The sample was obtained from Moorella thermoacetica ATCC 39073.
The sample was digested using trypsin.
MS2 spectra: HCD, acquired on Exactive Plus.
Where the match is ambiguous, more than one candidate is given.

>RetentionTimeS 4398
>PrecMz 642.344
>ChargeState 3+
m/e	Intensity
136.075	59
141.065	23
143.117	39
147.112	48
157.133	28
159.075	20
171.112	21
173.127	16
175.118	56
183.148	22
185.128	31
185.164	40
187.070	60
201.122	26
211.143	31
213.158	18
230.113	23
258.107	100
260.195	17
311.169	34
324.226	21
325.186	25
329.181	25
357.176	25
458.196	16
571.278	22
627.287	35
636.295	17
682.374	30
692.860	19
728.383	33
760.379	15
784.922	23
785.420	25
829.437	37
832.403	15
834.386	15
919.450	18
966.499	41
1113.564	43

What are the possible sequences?
  ADAVLAASIFHFGTYTIK - 0.99

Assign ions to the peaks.
* 147.112 = y1
* 260.195 = y2
* 682.374 = y6
* 829.437 = y7
* 966.499 = y8
* 1113.564 = y9
* 692.860 = y12++
* 728.383 = y13++
* 784.922 = y14++
* 187.070 = b2
* 258.107 = b3
* 357.176 = b4
* 159.075 = a2
* 230.113 = a3
* 329.181 = a4
* 143.117 = internal-AV-CO
* 157.133 = internal-LA-CO
* 171.112 = internal-AV
* 173.127 = internal-SI-CO
* 185.128 = internal-LA
* 185.164 = internal-VL-CO
* 201.122 = internal-SI
* 213.158 = internal-VL
* 136.075 = imm. Y
* 785.420 = y14++ 13C

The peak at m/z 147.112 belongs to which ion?
The identity of the m/z 147.112 peak is y1: the last residue (K), charge 1+.

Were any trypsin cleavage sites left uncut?
None.

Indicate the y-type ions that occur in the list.
y1, y2, y6, y7, y8, y9, y12, y13 and y14.